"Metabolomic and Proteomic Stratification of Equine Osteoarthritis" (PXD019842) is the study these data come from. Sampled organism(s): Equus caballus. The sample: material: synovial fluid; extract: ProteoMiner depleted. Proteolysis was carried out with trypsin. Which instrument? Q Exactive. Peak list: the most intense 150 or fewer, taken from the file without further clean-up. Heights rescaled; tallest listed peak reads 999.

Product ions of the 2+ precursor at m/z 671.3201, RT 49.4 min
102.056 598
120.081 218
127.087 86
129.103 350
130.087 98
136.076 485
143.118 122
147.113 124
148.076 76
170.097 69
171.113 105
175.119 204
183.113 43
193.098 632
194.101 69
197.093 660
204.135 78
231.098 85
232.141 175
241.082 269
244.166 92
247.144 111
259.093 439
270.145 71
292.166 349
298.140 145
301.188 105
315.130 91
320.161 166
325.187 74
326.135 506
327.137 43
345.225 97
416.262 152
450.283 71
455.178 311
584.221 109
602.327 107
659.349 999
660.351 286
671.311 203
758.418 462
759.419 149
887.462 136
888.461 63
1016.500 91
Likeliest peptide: VN(-nh3)EEEVGGEALGR - 75%
Neutral mass: 1340.626 Da
Identified fragments:
102.06: immonium E
143.12: int. LG-CO
171.11: int. LG
175.12: y1
197.09: b2
231.10: int. EE-CO
232.14: y2
241.08: int. EE-H2O
259.09: int. EE
298.14: a3
315.13: int. GGEA
326.14: b3
327.14: b3 iso1
345.23: y3
416.26: y4
455.18: b4
584.22: b5
602.33: y6
659.35: y7
660.35: y7 iso1
758.42: y8
759.42: y8 iso1
887.46: y9
888.46: y9 iso1
1016.50: y10